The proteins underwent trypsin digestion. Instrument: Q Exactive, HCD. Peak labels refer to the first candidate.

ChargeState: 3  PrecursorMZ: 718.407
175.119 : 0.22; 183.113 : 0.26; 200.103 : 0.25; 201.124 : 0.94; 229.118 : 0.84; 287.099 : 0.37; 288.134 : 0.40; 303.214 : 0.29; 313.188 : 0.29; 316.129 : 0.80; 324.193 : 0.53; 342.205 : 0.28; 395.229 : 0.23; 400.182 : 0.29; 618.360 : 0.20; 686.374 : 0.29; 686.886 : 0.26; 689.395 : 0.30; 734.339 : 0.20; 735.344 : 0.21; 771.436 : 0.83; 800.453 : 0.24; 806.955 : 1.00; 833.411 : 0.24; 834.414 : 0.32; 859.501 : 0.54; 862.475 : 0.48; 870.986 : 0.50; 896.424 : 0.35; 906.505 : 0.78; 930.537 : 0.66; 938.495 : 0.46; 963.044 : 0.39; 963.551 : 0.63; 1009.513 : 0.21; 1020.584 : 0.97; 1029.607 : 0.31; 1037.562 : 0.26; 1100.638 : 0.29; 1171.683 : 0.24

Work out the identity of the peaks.
- 303.214: y2
- 618.360: y5
- 689.395: y6
- 859.501: y8
- 930.537: y9
- 1029.607: y10
- 1100.638: y11
- 1171.683: y12
- 771.436: y16²⁺
- 806.955: y17²⁺
- 870.986: y18²⁺
- 906.505: y19²⁺
- 963.044: y20²⁺
- 229.118: b2
- 342.205: b3
- 862.475: y18-NH3²⁺
- 324.193: b3-H2O
- 395.229: b4-H2O
- 201.124: a2
- 200.103: int AQ
- 313.188: int LAQ
- 963.551: y20²⁺ isotope

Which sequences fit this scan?
EVLAQAGLAEAAVAGLASIDRK 0.99

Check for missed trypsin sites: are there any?
1 in total, after R21.

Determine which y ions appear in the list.
y2, y5, y6, y8, y9, y10, y11, y12, y16, y17, y18, y19 and y20.